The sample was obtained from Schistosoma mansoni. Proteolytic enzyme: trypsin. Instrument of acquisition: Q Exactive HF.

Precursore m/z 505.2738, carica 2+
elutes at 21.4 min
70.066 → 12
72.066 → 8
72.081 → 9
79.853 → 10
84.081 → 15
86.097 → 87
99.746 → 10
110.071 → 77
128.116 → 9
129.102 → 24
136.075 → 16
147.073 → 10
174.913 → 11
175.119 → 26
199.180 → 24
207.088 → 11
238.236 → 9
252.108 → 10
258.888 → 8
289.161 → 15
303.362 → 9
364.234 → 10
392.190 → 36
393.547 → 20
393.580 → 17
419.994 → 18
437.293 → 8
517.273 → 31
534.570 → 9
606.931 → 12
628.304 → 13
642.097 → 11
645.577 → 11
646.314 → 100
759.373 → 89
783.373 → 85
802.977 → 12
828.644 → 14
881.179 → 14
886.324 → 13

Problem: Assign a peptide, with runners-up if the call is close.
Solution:
1) LIHEENVR: almost certain

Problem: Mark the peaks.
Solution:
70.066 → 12 ?
72.066 → 8 ?
72.081 → 9 imm V
79.853 → 10 ?
84.081 → 15 ?
86.097 → 87 imm L/I
99.746 → 10 ?
110.071 → 77 imm H
128.116 → 9 ?
129.102 → 24 ?
136.075 → 16 ?
147.073 → 10 ?
174.913 → 11 ?
175.119 → 26 y_1
199.180 → 24 a_2
207.088 → 11 ?
238.236 → 9 ?
252.108 → 10 ?
258.888 → 8 ?
289.161 → 15 ?
303.362 → 9 ?
364.234 → 10 b_3
392.190 → 36 y_6++
393.547 → 20 ?
393.580 → 17 ?
419.994 → 18 ?
437.293 → 8 ?
517.273 → 31 y_4
534.570 → 9 ?
606.931 → 12 ?
628.304 → 13 y_5-H2O
642.097 → 11 ?
645.577 → 11 ?
646.314 → 100 y_5
759.373 → 89 ?
783.373 → 85 y_6
802.977 → 12 ?
828.644 → 14 ?
881.179 → 14 ?
886.324 → 13 ?